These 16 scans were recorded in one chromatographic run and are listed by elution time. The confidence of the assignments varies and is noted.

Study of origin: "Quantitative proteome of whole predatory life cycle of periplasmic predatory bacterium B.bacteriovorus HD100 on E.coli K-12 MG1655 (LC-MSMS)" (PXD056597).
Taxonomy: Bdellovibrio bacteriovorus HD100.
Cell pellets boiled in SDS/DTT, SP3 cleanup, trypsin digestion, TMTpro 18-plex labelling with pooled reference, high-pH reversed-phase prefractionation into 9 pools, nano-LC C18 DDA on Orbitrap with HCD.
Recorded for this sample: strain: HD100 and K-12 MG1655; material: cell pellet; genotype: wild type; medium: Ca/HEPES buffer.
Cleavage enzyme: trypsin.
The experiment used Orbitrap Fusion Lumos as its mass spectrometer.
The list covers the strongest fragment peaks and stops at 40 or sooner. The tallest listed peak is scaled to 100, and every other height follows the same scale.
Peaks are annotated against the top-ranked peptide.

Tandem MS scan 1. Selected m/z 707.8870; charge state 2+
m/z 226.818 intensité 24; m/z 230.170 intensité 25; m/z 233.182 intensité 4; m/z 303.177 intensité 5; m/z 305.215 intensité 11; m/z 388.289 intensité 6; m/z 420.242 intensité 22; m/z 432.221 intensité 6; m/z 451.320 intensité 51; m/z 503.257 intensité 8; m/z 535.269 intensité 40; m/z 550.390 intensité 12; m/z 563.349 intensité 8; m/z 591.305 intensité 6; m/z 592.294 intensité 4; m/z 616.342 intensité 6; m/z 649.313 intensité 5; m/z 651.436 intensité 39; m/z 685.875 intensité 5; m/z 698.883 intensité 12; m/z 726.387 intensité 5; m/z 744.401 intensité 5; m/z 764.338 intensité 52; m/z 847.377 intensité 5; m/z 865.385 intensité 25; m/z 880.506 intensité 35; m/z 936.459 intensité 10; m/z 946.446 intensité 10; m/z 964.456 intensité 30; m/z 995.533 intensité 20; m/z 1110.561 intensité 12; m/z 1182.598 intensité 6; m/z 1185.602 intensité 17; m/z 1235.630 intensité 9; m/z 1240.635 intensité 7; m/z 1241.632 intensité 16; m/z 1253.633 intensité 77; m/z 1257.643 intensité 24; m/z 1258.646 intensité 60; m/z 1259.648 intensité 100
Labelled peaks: 451.320 -> y1, 550.390 -> y2, 651.436 -> y3, 880.506 -> y6, 995.533 -> y7, 420.242 -> b1, 535.269 -> b2, 592.294 -> b3, 649.313 -> b4, 764.338 -> b5, 865.385 -> b6, 964.456 -> b7, 847.377 -> b6-H2O, 946.446 -> b7-H2O, 936.459 -> a7, 698.883 -> precursor-H2O^2, 305.215 -> cleaved tag
Suggested sequence: [TMTpro]-DDGGDTVK[TMTpro]
How sure: 99%
Matched intensity: 47%

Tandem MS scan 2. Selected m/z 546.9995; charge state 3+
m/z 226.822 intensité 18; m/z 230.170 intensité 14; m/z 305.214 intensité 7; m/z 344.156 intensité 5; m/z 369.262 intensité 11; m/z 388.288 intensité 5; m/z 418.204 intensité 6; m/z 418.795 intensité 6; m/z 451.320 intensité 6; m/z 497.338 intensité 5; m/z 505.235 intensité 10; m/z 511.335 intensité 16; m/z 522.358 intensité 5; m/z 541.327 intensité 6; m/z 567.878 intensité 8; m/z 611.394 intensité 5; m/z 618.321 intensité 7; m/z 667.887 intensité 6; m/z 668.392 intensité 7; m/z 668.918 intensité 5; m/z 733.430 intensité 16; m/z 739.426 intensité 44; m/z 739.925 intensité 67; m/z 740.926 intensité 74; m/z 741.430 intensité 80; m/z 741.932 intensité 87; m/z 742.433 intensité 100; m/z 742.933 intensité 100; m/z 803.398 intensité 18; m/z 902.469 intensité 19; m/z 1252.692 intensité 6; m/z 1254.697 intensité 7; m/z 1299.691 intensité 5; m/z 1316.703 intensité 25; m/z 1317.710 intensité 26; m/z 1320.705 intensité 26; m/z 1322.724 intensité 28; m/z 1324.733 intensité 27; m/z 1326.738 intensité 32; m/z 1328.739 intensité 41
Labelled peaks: 418.204 -> y4, 505.235 -> y5, 618.321 -> y6, 803.398 -> y8, 902.469 -> y9, 369.262 -> b1^2, 418.795 -> b2^2, 511.335 -> b4^2, 567.878 -> b5^2, 611.394 -> b6^2, 344.156 -> y3-NH3, 541.327 -> precursor-NH3^3, 305.214 -> cleaved tag
Suggested sequence: [TMTpro]-K[TMTpro]VGQLSGGER
How sure: 90%
Matched intensity: 13%

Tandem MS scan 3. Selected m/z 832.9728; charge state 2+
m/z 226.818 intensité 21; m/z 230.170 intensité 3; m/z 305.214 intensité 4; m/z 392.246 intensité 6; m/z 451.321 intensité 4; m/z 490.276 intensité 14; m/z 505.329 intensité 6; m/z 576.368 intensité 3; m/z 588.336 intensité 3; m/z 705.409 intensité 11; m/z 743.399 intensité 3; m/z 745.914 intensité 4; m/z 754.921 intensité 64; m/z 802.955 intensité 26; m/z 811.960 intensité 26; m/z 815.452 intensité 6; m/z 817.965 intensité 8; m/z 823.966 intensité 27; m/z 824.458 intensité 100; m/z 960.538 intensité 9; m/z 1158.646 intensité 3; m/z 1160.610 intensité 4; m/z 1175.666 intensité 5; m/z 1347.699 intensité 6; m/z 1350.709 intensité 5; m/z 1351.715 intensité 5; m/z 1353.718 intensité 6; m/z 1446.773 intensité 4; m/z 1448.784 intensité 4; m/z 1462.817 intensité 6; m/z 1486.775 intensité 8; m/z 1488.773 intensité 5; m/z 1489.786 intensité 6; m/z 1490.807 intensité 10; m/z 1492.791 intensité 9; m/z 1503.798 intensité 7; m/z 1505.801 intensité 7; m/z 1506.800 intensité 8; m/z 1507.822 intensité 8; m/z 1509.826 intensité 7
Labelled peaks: 490.276 -> y4, 960.538 -> y8, 1160.610 -> y10, 392.246 -> b1, 505.329 -> b2, 576.368 -> b3, 705.409 -> b4, 1175.666 -> b8, 588.336 -> b8^2, 1490.807 -> b11, 745.914 -> b11^2, 743.399 -> y6-NH3, 1158.646 -> b8-NH3, 823.966 -> precursor-H2O^2, 824.458 -> precursor-NH3^2, 305.214 -> cleaved tag
Suggested sequence: [TMTpro]-SIAESLNRPFAR
How sure: 99%
Matched intensity: 45%

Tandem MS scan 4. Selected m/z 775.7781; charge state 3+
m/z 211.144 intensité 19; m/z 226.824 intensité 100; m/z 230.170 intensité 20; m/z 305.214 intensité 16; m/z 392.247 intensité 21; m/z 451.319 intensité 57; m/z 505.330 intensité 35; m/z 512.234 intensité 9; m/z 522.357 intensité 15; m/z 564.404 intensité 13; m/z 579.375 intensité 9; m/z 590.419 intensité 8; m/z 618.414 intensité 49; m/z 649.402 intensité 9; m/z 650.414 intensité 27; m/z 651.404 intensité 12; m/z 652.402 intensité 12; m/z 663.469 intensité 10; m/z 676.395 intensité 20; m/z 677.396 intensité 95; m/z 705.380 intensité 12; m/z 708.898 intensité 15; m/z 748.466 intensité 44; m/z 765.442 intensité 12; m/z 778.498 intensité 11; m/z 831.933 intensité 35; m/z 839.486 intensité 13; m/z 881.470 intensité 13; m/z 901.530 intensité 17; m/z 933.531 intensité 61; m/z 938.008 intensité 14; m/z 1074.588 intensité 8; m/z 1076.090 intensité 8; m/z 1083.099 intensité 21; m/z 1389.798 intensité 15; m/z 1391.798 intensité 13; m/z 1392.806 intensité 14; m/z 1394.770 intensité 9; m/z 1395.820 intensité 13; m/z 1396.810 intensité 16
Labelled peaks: 451.319 -> y1, 564.404 -> y2, 663.469 -> y3, 778.498 -> y4, 708.898 -> b10^2, 831.933 -> b12^2, 881.470 -> b13^2, 938.008 -> b14^2, 305.214 -> cleaved tag
Suggested sequence: [TMTpro]-GTYRPVTVTHMDVLK[TMTpro]
How sure: 90%
Matched intensity: 20%
Probably mixed in: [TMTpro]-SLLPADAQK[TMTpro], charge 2, m/z 775.97; its peaks: 505.330 -> b2, 579.375 -> y2, 618.414 -> b3, 650.414 -> y3, 765.442 -> y4, 901.530 -> b6, 933.531 -> y6

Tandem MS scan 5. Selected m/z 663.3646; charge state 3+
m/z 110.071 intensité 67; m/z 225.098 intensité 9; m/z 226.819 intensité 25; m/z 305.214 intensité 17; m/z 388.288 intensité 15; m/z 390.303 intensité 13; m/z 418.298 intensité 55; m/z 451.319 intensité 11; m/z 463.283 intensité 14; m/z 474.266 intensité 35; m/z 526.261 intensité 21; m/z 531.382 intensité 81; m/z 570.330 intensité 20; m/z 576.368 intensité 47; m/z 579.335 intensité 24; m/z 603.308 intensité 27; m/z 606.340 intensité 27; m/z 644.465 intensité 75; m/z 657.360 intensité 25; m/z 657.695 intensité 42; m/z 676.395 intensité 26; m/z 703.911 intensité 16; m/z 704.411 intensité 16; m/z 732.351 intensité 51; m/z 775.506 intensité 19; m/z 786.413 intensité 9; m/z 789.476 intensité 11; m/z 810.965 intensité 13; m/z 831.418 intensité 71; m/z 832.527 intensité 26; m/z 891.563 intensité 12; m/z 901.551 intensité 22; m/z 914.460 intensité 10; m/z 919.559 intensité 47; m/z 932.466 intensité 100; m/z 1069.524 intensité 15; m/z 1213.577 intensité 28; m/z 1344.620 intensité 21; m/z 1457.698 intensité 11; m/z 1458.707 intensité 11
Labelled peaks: 474.266 -> y4, 603.308 -> y5, 732.351 -> y6, 831.418 -> y7, 932.466 -> y8, 1069.524 -> y9, 1213.577 -> y11, 1344.620 -> y12, 1457.698 -> y13, 418.298 -> b1, 531.382 -> b2, 644.465 -> b3, 775.506 -> b4, 832.527 -> b5, 919.559 -> b6, 579.335 -> b8^2, 914.460 -> y8-H2O, 526.261 -> y9-H2O^2, 901.551 -> b6-H2O, 570.330 -> b8-H2O^2, 390.303 -> a1, 891.563 -> a6, 657.360 -> precursor-H2O^3, 225.098 -> SH internal, 110.071 -> H immonium, 305.214 -> cleaved tag, 657.695 -> precursor-H2O^3 13C, 1458.707 -> y13 13C
Suggested sequence: [TMTpro]-IIIMGSHTVEEGIER
How sure: 98%
Matched intensity: 81%

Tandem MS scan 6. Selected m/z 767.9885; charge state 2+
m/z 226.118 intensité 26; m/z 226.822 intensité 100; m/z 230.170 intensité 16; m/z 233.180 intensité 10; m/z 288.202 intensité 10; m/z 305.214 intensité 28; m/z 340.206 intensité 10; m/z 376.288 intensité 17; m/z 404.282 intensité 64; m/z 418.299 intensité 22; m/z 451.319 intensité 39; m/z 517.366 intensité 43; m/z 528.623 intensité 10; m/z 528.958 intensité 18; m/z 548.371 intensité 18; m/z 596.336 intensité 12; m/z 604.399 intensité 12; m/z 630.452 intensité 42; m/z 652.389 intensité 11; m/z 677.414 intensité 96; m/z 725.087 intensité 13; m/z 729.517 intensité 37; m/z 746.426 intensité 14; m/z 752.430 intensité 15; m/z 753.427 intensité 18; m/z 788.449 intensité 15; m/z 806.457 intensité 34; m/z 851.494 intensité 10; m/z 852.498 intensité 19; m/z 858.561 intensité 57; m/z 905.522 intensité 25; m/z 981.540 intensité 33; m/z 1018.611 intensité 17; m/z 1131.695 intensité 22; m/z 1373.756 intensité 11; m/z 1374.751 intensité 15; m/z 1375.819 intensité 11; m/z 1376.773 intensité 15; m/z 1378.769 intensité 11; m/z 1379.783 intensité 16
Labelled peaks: 451.319 -> y1, 677.414 -> y3, 806.457 -> y4, 905.522 -> y5, 1018.611 -> y6, 1131.695 -> y7, 404.282 -> b1, 517.366 -> b2, 630.452 -> b3, 729.517 -> b4, 858.561 -> b5, 788.449 -> y4-H2O, 376.288 -> a1, 305.214 -> cleaved tag
Suggested sequence: [TMTpro]-VLLVEPEK[TMTpro]
How sure: 75%
Other candidates: [TMTpro]-VIIVEPEK[TMTpro] (20%)

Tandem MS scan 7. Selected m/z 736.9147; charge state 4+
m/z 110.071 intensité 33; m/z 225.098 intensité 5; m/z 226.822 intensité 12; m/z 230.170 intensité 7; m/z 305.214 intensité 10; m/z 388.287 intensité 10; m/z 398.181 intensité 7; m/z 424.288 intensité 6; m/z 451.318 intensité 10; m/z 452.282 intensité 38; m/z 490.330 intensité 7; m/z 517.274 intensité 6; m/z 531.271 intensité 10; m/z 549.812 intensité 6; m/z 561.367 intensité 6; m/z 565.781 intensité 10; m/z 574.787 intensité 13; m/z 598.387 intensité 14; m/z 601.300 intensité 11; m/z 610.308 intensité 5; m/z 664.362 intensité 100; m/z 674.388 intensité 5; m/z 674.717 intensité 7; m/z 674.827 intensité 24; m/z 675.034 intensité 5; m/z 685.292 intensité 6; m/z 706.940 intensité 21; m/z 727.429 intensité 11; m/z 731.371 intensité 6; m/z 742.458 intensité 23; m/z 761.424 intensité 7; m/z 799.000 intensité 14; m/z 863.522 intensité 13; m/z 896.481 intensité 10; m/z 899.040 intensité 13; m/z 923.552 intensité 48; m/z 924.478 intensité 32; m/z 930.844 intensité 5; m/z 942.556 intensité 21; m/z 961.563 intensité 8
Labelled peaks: 451.318 -> y1, 598.387 -> y2, 727.429 -> y3, 923.552 -> y5, 706.940 -> y7^2, 742.458 -> y8^2, 799.000 -> y9^2, 863.522 -> y10^2, 899.040 -> y11^2, 942.556 -> y12^2, 674.388 -> y13^3, 452.282 -> b1, 664.362 -> b3, 924.478 -> b5, 531.271 -> b6^2, 574.787 -> b7^2, 610.308 -> b8^2, 674.827 -> b9^2, 731.371 -> b10^2, 565.781 -> b7-H2O^2, 601.300 -> b8-H2O^2, 424.288 -> a1, 896.481 -> a5, 225.098 -> HS internal, 398.181 -> PYH internal, 490.330 -> GK[TMTpro] internal, 561.367 -> AGK[TMTpro] internal, 685.292 -> PYHSAE internal, 110.071 -> H immonium, 305.214 -> cleaved tag, 674.717 -> y13^3 13C
Suggested sequence: [TMTpro]-FPDPYHSAELAGK[TMTpro]PVEFK[TMTpro]
How sure: 99%
Matched intensity: 89%

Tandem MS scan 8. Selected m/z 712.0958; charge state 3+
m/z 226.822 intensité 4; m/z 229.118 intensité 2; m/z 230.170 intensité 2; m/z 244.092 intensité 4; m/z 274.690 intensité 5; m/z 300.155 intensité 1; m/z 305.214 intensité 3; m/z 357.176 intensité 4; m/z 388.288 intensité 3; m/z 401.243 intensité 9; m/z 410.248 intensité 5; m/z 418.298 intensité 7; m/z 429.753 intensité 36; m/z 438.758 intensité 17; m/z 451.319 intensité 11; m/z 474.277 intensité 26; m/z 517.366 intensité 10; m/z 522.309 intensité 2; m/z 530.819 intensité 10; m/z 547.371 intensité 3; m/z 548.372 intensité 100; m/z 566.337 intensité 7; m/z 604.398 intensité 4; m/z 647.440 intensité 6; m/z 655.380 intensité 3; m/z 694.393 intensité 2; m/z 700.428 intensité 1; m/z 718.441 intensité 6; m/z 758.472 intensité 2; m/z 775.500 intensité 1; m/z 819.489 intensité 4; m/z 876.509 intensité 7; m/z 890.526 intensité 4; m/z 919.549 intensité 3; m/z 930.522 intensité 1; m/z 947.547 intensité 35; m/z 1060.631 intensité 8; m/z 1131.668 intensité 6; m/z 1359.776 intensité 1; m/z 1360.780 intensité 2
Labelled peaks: 451.319 -> y1, 548.372 -> y2, 274.690 -> y2^2, 647.440 -> y3, 775.500 -> y4, 890.526 -> y5, 418.298 -> b1, 517.366 -> b2, 604.398 -> b3, 718.441 -> b4, 819.489 -> b5, 876.509 -> b6, 947.547 -> b7, 1060.631 -> b8, 1131.668 -> b9, 1359.776 -> b11, 758.472 -> y4-NH3, 700.428 -> b4-H2O, 930.522 -> b7-NH3, 919.549 -> a7, 229.118 -> LD internal, 244.092 -> DQ internal, 300.155 -> ALD internal, 357.176 -> LDQ internal, 305.214 -> cleaved tag, 1360.780 -> b11 13C
Suggested sequence: [TMTpro]-IVSNTGALALDQVPK[TMTpro]
How sure: 99%
Matched intensity: 65%

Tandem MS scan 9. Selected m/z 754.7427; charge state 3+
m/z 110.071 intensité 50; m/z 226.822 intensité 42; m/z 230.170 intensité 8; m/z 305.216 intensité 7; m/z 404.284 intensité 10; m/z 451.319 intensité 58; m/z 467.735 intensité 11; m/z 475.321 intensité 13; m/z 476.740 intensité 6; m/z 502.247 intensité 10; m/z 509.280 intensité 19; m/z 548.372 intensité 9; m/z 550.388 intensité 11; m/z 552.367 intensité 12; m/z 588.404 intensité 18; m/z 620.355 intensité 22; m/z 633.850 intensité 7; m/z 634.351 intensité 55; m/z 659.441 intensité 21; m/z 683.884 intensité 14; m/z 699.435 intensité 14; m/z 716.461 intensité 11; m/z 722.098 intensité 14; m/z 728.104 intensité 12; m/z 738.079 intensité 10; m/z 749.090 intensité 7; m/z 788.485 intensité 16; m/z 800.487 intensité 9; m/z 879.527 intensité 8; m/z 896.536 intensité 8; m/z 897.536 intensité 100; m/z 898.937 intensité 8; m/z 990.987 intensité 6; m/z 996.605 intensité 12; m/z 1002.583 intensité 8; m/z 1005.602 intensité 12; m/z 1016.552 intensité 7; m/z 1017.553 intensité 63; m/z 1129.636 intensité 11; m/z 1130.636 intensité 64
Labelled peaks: 451.319 -> y1, 550.388 -> y2, 1005.602 -> y6, 305.216 -> cleaved tag
Suggested sequence: [TMTpro]-GVM[Oxidation]ENTSFAPLMNVK[TMTpro]
How sure: 60%
Other candidates: other (40%)
Probably mixed in: [TMTpro]-VALAENDLHVPTFTK[TMTpro], charge 3, m/z 755.10; its peaks: 475.321 -> b2, 552.367 -> y2, 588.404 -> b3, 659.441 -> b4, 699.435 -> y3, 788.485 -> b5, 800.487 -> y4, 897.536 -> y5, 996.605 -> y6, 1017.553 -> b7, 1130.636 -> b8

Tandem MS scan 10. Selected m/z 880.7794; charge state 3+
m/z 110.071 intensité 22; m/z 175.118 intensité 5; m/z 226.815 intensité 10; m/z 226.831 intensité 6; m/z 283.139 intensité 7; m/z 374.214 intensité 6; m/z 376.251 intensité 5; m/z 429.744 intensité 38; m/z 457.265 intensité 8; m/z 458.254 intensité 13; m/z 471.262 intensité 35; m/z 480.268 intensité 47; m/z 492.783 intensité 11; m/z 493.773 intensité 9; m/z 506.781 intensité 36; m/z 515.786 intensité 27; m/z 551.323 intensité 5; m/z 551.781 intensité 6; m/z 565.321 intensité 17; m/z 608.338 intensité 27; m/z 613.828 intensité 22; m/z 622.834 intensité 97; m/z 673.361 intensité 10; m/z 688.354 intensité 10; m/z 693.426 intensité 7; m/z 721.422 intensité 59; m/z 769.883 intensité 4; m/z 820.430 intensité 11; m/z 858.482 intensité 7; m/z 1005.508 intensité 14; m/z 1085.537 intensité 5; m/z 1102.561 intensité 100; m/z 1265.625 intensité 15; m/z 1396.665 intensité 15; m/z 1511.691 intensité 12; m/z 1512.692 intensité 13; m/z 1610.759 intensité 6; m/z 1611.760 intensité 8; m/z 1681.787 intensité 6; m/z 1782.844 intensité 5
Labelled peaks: 175.118 -> y1, 374.214 -> y4, 673.361 -> y7, 820.430 -> y8, 1005.508 -> y10, 1102.561 -> y11, 551.781 -> y11^2, 1265.625 -> y12, 1396.665 -> y13, 1511.691 -> y14, 1610.759 -> y15, 1681.787 -> y16, 1782.844 -> y17, 376.251 -> b1, 608.338 -> b3, 721.422 -> b4, 858.482 -> b5, 429.744 -> b5^2, 480.268 -> b6^2, 515.786 -> b7^2, 565.321 -> b8^2, 622.834 -> b9^2, 688.354 -> b10^2, 769.883 -> b11^2, 1085.537 -> y11-NH3, 471.262 -> b6-H2O^2, 506.781 -> b7-H2O^2, 613.828 -> b9-H2O^2, 693.426 -> a4, 283.139 -> PGQ internal, 110.071 -> H immonium, 1512.692 -> y14 13C, 1611.760 -> y15 13C
Suggested sequence: [TMTpro]-ATMLHTAVDMYPGQFGEIGAAR
How sure: 99%
Matched intensity: 92%

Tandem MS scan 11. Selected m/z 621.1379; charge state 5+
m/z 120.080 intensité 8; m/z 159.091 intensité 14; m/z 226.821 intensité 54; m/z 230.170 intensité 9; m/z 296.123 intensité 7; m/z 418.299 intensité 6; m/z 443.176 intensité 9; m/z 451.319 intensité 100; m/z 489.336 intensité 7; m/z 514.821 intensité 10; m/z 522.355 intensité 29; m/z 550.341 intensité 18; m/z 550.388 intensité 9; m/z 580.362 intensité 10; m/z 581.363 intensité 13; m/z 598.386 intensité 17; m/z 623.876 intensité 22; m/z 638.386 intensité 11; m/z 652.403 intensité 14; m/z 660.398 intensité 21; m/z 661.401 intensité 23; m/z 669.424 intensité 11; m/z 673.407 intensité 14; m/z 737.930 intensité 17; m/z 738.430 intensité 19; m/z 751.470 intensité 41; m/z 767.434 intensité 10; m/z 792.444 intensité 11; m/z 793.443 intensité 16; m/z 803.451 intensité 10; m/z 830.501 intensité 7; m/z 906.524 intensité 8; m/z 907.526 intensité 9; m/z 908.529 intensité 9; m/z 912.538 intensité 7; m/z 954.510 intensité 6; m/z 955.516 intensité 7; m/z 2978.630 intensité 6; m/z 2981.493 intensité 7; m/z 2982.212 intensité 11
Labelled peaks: 451.319 -> y1, 522.355 -> y2, 514.821 -> b4^2, 550.341 -> b5^2, 623.876 -> b6^2, 673.407 -> b7^2, 737.930 -> b8^2, 803.451 -> b9^2, 120.080 -> F immonium, 738.430 -> b8^2 13C
Suggested sequence: [TMTpro]-SK[TMTpro]GFAFVEMSTDDEAATAIAK[TMTpro]
How sure: 90%
Matched intensity: 39%

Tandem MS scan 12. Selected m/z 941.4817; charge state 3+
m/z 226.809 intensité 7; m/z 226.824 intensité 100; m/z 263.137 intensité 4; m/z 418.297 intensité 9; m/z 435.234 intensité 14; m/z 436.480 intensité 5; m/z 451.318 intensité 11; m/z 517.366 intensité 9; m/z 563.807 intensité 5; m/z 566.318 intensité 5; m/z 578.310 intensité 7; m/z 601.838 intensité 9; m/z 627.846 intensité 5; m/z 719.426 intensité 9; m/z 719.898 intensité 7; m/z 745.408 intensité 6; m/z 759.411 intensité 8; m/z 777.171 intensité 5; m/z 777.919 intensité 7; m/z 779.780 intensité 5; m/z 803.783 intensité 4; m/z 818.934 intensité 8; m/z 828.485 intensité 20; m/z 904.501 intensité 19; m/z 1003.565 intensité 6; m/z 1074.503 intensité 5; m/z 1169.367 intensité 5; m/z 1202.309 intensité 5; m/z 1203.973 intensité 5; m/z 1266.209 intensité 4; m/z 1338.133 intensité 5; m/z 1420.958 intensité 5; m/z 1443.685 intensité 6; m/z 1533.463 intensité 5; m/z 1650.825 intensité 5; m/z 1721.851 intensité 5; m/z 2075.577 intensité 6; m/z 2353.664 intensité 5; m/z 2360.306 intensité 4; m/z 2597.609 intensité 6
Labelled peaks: 435.234 -> y3, 759.411 -> y6, 418.297 -> b1, 517.366 -> b2, 719.426 -> b4, 904.501 -> b6, 1003.565 -> b7, 1443.685 -> y14-CH4SO
Suggested sequence: [TMTpro]-IVSDGQVQALGDLM[Oxidation]GGDSPLNPYR
How sure: 90%
Matched intensity: 22%

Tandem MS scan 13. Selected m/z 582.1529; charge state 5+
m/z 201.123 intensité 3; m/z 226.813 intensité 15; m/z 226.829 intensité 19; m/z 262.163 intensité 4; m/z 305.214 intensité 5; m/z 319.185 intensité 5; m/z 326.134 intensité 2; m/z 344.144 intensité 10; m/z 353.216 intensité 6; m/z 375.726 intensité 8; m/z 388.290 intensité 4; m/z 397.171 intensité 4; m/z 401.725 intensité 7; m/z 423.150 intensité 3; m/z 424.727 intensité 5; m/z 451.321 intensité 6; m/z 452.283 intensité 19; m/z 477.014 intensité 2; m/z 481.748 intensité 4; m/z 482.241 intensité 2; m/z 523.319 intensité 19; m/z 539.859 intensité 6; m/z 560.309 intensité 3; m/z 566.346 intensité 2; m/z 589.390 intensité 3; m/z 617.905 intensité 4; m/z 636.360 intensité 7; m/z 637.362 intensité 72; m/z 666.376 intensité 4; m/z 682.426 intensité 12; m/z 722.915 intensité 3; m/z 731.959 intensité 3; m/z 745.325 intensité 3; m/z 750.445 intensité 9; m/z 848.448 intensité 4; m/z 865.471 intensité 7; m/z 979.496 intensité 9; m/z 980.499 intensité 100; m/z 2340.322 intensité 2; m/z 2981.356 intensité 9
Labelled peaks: 451.321 -> y1, 566.346 -> y2, 666.376 -> y6^2, 722.915 -> y7^2, 539.859 -> b4^2, 589.390 -> b5^2, 617.905 -> b6^2, 682.426 -> b7^2, 731.959 -> b8^2, 305.214 -> cleaved tag
Suggested sequence: [TMTpro]-K[TMTpro]IEVVGEVISDK[TMTpro]MDK[TMTpro]
How sure: 90%
Matched intensity: 11%

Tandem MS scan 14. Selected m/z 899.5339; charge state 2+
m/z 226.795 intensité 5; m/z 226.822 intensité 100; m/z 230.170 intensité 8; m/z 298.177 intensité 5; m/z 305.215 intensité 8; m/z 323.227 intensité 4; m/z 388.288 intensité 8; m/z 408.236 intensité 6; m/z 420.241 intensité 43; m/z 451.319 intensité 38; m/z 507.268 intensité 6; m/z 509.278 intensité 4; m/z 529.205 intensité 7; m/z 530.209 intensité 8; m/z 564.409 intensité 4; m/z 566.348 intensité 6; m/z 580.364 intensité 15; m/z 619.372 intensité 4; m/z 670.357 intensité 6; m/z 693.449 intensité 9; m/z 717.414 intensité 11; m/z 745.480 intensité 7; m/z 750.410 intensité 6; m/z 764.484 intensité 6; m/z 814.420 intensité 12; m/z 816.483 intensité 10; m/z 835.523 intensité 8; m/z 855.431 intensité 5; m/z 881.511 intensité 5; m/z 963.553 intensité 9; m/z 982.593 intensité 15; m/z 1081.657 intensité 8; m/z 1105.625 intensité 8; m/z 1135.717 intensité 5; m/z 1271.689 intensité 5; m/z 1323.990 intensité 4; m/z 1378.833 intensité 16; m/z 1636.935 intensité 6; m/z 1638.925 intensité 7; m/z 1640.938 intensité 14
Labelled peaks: 451.319 -> y1, 580.364 -> y2, 693.449 -> y3, 764.484 -> y4, 835.523 -> y5, 982.593 -> y6, 1081.657 -> y7, 1378.833 -> y10, 420.241 -> b1, 717.414 -> b4, 816.483 -> b5, 963.553 -> b6, 1105.625 -> b8, 298.177 -> PSI internal, 305.215 -> cleaved tag
Suggested sequence: [TMTpro]-DPSIVFAAIEK[TMTpro]
How sure: 99%
Matched intensity: 45%

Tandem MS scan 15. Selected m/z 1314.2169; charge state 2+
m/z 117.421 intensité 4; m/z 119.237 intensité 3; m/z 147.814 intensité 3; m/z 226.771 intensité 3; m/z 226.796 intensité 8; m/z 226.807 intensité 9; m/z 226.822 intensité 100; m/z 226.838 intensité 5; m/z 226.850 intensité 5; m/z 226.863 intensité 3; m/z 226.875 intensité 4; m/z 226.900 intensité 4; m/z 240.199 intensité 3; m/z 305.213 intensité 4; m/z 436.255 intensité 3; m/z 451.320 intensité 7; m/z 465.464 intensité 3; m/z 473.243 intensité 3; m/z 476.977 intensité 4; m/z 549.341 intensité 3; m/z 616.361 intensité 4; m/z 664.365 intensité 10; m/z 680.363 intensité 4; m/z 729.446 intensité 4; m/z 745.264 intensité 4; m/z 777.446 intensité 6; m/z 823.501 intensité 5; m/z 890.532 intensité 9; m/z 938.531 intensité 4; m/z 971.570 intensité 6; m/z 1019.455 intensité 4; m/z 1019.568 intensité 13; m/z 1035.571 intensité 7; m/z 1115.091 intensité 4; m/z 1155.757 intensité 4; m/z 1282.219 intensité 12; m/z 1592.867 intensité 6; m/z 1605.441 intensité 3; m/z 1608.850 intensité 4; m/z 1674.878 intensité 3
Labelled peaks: 451.320 -> y1, 1608.850 -> y11, 436.255 -> b1, 549.341 -> b2, 664.365 -> b3, 777.446 -> b4, 890.532 -> b5, 1019.568 -> b6, 1035.571 -> y6-H2O, 1282.219 -> precursor-CH4SO^2, 305.213 -> cleaved tag
Suggested sequence: [TMTpro]-MLDILEPTQQTVDQLM[Oxidation]K[TMTpro]
How sure: 70%
Other candidates: [TMTpro]-MLDILEP[Oxidation]TQQTVDQLMK[TMTpro] (20%)

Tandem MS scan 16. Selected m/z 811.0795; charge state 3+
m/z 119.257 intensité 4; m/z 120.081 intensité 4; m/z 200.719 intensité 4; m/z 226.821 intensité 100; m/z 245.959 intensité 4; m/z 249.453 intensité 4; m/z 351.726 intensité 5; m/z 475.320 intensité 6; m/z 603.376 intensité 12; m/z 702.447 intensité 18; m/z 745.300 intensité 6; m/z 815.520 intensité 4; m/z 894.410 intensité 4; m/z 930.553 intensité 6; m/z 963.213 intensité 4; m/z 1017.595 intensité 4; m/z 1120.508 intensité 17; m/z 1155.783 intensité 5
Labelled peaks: 894.410 -> y7, 1120.508 -> y9, 475.320 -> b2, 603.376 -> b3, 702.447 -> b4, 815.520 -> b5, 930.553 -> b6, 1017.595 -> b7, 120.081 -> F immonium
Suggested sequence: [TMTpro]-AVQVLDSFFPEEGSWYPR
How sure: 90%
Matched intensity: 36%